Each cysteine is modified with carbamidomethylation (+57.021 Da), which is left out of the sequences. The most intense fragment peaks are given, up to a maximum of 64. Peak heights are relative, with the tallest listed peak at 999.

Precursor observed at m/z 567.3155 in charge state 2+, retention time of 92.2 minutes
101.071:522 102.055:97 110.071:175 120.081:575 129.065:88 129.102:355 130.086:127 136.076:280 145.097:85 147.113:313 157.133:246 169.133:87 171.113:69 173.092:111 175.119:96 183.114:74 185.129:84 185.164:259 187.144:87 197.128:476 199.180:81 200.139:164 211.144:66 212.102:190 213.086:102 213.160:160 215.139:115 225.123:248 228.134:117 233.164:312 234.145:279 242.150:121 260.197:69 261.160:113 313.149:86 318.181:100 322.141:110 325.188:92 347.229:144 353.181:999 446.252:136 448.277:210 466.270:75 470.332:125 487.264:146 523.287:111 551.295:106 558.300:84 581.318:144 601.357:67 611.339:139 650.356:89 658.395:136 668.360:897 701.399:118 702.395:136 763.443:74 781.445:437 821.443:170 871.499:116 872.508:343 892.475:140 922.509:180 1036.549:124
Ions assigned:
353.181: b_3
668.360: y_6
101.071: imm(Q)
197.128: a_2
781.445: y_7
129.102: y_1-H2O
147.113: y_1
136.076: imm(Y)
234.145: y_2
225.123: b_2
448.277: y_4
347.229: y_3
892.475: y_8-NH3
611.339: y_5
446.252: y_8-H2O^2+
130.086: y_1-NH3
242.150: internal LQ
215.139: internal TL
523.287: b_5
322.141: internal GYT
325.188: a_3
650.356: y_6-H2O
187.144: internal TL-CO
466.270: b_4
171.113: internal LG
Best match: (pyro)-QLQLGYTLSK (0.99)
PTMs: cyclisation to pyroglutamate on the N-terminus
Calculated mass: 1132.6128 Da
Share of listed intensity explained: 54%
Backbone bonds with an ion: 8 of 9
Measured neutral mass: 1132.616 Da
Order taken from the database: Q1-L2

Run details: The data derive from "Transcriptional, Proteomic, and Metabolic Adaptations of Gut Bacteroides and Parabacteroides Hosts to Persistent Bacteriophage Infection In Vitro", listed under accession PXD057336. Protease: trypsin. Acquisition: HCD on Orbitrap Exploris 480.